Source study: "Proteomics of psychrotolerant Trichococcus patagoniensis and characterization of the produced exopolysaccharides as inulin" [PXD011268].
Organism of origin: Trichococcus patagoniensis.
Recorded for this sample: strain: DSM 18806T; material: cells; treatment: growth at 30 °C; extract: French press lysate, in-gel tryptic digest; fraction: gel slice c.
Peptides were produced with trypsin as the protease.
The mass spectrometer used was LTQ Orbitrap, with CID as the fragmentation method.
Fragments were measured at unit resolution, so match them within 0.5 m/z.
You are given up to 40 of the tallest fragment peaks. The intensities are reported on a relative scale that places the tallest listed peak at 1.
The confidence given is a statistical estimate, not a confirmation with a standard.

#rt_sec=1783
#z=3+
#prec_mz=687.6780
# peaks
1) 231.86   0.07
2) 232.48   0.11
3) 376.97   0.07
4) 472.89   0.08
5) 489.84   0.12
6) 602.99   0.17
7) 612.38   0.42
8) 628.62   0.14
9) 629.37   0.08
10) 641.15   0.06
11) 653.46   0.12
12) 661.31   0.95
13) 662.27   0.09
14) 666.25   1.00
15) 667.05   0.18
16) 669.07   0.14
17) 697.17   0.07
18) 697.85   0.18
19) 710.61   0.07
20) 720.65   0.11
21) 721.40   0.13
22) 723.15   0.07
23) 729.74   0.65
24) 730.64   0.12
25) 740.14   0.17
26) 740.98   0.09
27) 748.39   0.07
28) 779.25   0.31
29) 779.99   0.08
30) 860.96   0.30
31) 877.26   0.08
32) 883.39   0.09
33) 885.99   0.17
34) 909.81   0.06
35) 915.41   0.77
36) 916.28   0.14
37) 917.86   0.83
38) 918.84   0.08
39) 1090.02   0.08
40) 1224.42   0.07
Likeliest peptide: LLNYVHPTFVHVM[Oxidation]M[Oxidation]DGR, 99%
Formula: C92H141N25O25S2
Share of listed intensity explained: 59%
Bonds covered: 8 of 16
Source protein: Iron-regulated ABC transporter ATPase subunit SufC (C8U37_1126, A0A2T5IIU6)
Position in protein: 207-223
Residues the ladder does not order: H6-P7, T8-V10, H11-V12, M13-D15, G16-R17
Annotation: 231.86: y2, 641.15: y5, 877.26: y7, 1224.42: y10, 729.74: y12(2+), 779.25: y13(2+), 860.96: y14(2+), 917.86: y15(2+), 602.99: b5, 710.61: b12(2+), 915.41: b15(2+), 720.65: y12-H2O(2+), 612.38: y15(3+) or y10(2+), 661.31: y11(2+) or b11(2+), 740.14: y6 or b6